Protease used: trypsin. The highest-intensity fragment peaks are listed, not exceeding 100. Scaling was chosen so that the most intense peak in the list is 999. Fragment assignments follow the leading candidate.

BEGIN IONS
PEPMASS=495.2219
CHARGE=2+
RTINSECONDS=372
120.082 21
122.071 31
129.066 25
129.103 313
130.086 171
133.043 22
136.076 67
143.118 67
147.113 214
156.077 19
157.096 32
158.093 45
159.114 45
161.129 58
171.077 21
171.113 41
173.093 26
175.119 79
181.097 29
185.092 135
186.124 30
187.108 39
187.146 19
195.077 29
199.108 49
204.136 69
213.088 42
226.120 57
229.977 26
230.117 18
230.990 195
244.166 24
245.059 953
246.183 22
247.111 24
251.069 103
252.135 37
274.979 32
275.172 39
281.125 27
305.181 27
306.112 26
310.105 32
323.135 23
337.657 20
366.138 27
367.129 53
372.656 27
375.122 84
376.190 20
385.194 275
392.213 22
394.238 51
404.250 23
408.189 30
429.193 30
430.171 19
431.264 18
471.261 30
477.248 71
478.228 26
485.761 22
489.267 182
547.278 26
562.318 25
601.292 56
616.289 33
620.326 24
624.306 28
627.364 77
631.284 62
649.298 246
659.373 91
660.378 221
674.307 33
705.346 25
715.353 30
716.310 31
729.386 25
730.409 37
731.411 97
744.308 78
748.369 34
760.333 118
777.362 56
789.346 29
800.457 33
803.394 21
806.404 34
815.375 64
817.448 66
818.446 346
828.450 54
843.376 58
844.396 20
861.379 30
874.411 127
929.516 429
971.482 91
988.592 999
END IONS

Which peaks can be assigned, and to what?
- 147.11: y1
- 305.18: y3
- 392.21: y4
- 489.27: y5
- 649.30: y6
- 777.36: y7
- 874.41: y8
- 213.09: b2
- 129.10: y1-H2O
- 130.09: y1-NH3
- 471.26: y5-H2O
- 631.28: y6-H2O
- 760.33: y7-NH3
- 429.19: y8-NH3++
- 195.08: b2-H2O
- 323.14: b3-H2O
- 185.09: a2
- 133.04: immonium C(cam)

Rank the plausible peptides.
DPQC[Carbamidomethyl]PSGTK
Probability correct: 95%

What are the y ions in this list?
y1, y3, y4, y5, y6, y7 and y8.

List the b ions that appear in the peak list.
b2.